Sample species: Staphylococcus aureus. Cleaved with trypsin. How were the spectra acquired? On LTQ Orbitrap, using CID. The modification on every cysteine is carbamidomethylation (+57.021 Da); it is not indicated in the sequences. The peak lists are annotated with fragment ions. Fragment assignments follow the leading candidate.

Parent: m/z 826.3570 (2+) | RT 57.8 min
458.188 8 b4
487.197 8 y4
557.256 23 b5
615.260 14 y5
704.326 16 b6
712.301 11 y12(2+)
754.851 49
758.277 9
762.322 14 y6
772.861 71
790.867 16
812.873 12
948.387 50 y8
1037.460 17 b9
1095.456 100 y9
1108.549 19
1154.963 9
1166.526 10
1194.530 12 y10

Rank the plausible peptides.
DINDVFDAFQEMAH
Reliability: 0.99
Could also be: n/a

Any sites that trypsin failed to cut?
Count: 0.

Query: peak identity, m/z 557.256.
The peak at m/z 557.256 is assigned to b5, which represents the first 5 residues (DINDV), charge 1+.

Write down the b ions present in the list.
b4, b5, b6 and b9.

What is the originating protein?
UDP-N-acetylmuramate--L-alanine ligase (murC, O31211), residues 181 to 194; the same sequence is also encoded elsewhere (other genes: 1).